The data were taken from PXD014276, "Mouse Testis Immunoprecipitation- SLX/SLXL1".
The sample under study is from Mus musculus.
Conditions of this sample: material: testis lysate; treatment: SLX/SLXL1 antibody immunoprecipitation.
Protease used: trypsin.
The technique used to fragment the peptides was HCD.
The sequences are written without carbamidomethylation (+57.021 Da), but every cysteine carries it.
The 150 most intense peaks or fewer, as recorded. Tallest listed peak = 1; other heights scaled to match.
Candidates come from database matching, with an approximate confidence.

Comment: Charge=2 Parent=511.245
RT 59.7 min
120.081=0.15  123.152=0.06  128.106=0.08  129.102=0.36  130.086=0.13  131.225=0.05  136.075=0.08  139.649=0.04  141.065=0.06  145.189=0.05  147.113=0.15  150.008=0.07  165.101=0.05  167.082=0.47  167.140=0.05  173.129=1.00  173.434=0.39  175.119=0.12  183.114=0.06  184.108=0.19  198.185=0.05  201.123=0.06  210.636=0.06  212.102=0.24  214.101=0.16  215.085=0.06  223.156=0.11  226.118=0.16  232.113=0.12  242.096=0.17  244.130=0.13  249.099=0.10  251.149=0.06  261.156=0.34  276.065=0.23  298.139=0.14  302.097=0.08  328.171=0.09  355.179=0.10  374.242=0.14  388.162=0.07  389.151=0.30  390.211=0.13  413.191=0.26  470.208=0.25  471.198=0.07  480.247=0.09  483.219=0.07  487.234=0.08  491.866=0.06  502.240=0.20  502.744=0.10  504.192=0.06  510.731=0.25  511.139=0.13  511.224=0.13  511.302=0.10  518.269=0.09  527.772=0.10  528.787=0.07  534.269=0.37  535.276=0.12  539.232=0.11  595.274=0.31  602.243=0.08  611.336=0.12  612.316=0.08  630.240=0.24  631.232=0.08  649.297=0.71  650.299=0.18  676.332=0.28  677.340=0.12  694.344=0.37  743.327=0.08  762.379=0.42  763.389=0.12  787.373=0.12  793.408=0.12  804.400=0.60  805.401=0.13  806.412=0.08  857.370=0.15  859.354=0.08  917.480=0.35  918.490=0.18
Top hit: QMIDCLNK
Est. probability: 99%
Mods: only the fixed ones | Molecular formula: C41H72N12O14S2 | Monoisotopic mass: 1020.4732 Da | Share of listed intensity explained: 33% | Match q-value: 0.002 | Source protein: Serine/threonine-protein kinase 31 (Stk31, Q99MW1) | Location: 616-623 | Protein's organism: Mus musculus | Stretches of unproven order: Q1-M2
Peak assignments: 129.102 (y1-H2O), 130.086 (y1-NH3), 147.113 (y1), 232.113 (a2), 242.096 (b2-H2O), 244.130 (y2-NH3), 261.156 (y2), 355.179 (b3-H2O), 374.242 (y3), 388.162 (int CLN), 389.151 (int IDC), 470.208 (b4-H2O), 502.240 (p-H2O^2), 502.744 (p-H2O^2 13C), 534.269 (y4), 535.276 (y4 13C), 630.240 (b5-H2O), 649.297 (y5), 650.299 (y5 13C), 743.327 (b6-H2O), 762.379 (y6), 857.370 (b7-H2O)
Looks chimeric with: SIFQHIQSAQSQR [z=3] - 175.119 (y1), 201.123 (b2), 390.211 (y3), 518.269 (y4), 804.400 (y7), 917.480 (y8)